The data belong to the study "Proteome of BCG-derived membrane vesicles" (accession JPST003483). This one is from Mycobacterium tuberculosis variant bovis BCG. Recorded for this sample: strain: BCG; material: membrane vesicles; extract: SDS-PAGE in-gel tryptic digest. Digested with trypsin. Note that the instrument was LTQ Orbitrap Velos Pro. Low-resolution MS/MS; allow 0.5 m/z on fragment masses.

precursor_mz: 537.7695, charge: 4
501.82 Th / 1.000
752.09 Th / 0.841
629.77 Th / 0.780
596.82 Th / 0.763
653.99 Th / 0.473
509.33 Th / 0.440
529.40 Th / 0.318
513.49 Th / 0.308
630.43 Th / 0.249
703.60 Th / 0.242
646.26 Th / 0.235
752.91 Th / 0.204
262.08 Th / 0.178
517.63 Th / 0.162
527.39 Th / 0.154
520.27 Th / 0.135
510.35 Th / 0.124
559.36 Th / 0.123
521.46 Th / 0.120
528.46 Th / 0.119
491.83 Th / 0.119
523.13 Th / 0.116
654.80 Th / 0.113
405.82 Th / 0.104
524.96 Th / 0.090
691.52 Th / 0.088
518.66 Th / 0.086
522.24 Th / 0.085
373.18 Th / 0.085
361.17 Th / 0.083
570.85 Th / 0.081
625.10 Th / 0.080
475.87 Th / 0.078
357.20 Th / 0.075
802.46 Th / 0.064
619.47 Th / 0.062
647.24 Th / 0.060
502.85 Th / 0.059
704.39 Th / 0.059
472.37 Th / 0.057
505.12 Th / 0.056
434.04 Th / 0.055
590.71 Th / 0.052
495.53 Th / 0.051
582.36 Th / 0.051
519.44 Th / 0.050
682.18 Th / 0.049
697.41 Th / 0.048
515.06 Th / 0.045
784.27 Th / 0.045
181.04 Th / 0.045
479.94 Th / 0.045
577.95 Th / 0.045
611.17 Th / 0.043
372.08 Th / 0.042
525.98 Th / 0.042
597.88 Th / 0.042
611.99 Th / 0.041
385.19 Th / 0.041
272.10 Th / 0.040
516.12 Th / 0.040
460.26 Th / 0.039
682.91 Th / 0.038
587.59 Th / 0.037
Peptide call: NM(ox)VGDIPVDQIHHSETLAR (very strong)
Formula: C90H146N28O31S
Mass error: +2.8 ppm
Share of listed intensity explained: 42%
Observed mass: 2147.049 Da
Ion assignments:
501.82 Th / 1.000 y13+++
752.09 Th / 0.841 y13++
629.77 Th / 0.780 y17+++
596.82 Th / 0.763 none
653.99 Th / 0.473 y11++
509.33 Th / 0.440 none
529.40 Th / 0.318 none
513.49 Th / 0.308 none
630.43 Th / 0.249 none
703.60 Th / 0.242 y12++
646.26 Th / 0.235 b6
752.91 Th / 0.204 none
262.08 Th / 0.178 b2
517.63 Th / 0.162 none
527.39 Th / 0.154 none
520.27 Th / 0.135 none
510.35 Th / 0.124 none
559.36 Th / 0.123 none
521.46 Th / 0.120 none
528.46 Th / 0.119 none
491.83 Th / 0.119 b13+++
523.13 Th / 0.116 none
654.80 Th / 0.113 none
405.82 Th / 0.104 none
524.96 Th / 0.090 none
691.52 Th / 0.088 none
518.66 Th / 0.086 none
522.24 Th / 0.085 none
373.18 Th / 0.085 none
361.17 Th / 0.083 b3
570.85 Th / 0.081 none
625.10 Th / 0.080 none
475.87 Th / 0.078 none
357.20 Th / 0.075 none
802.46 Th / 0.064 none
619.47 Th / 0.062 none
647.24 Th / 0.060 b6 13C
502.85 Th / 0.059 none
704.39 Th / 0.059 none
472.37 Th / 0.057 none
505.12 Th / 0.056 none
434.04 Th / 0.055 none
590.71 Th / 0.052 none
495.53 Th / 0.051 none
582.36 Th / 0.051 none
519.44 Th / 0.050 none
682.18 Th / 0.049 none
697.41 Th / 0.048 none
515.06 Th / 0.045 none
784.27 Th / 0.045 none
181.04 Th / 0.045 none
479.94 Th / 0.045 none
577.95 Th / 0.045 none
611.17 Th / 0.043 none
372.08 Th / 0.042 none
525.98 Th / 0.042 none
597.88 Th / 0.042 none
611.99 Th / 0.041 none
385.19 Th / 0.041 none
272.10 Th / 0.040 none
516.12 Th / 0.040 none
460.26 Th / 0.039 y4
682.91 Th / 0.038 none
587.59 Th / 0.037 none